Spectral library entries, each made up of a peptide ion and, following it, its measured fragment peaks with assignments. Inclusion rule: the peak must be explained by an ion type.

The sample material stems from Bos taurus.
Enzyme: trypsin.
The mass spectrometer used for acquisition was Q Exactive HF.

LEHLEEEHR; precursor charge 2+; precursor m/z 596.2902
86.097	277	imm(L/I)
110.071	810	imm(H)
175.118	495	y1
215.138	285	a2
251.151	208	HL internal
267.107	252	EH internal
312.177	380	y2
380.193	519	b3
475.224	999	y7^2
699.304	485	y5
812.383	662	y6
ID confidence: confident

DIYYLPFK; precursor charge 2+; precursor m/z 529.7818
84.081	113	imm(K-NH3)
86.097	822	imm(L/I)
88.039	43	a1
120.081	227	imm(F)
129.102	167	y1-H2O
130.086	95	y1-NH3
136.075	363	imm(Y)
147.113	154	y1
201.123	999	a2
217.133	34	PF-CO internal
229.117	146	b2
245.128	58	PF internal
294.180	74	y2
299.139	98	YY-CO internal
327.132	97	YY internal
391.233	413	y3
504.320	80	y4
667.383	106	y5
830.450	172	y6
ID confidence: confident

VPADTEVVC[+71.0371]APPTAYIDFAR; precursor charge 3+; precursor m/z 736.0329
169.097	77	PA internal
171.113	27	PT-CO internal
175.119	54	y1
195.113	28	PP internal
199.108	29	PT internal
268.165	43	b3
278.150	55	PPT-H2O internal
284.124	77	PAD internal
296.161	46	PPT internal
330.166	23	TEV internal
345.159	22	VC[+71.0371]A internal
383.191	17	b4
385.170	48	PADT internal
393.224	188	y3
429.236	31	TEVV internal
445.191	18	DTEV internal
508.251	78	y4
514.214	122	PADTE internal
527.271	148	y9^2
530.262	17	PPTAY internal
566.792	97	y10-H2O^2
575.797	999	y10^2
585.286	27	a6
595.271	56	b6-H2O
613.282	310	b6
621.335	93	y5
684.354	50	a7
694.339	73	b7-H2O
712.350	402	b7
784.398	154	y6
811.418	141	b8
855.436	135	y7
956.481	149	y8
985.464	24	b9
1035.529	69	y9-H2O
1053.535	449	y9
1056.505	88	b10
1132.574	66	y10-H2O
1150.588	431	y10
1221.627	47	y11
ID confidence: confident

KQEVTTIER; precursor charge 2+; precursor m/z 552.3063
84.045	137	imm(E-H2O)
84.081	999	imm(K-NH3)
86.097	217	imm(L/I)
101.071	209	imm(Q)
101.107	126	a1
173.128	228	VT-CO internal
175.119	299	y1
201.123	139	VT internal
239.149	124	b2-H2O
240.133	302	b2-NH3
257.161	110	b2
479.253	197	y8-H2O^2
543.790	320	precursor-NH3^2
619.337	314	y5
718.402	233	y6
847.451	730	y7
975.503	476	y8
ID confidence: confident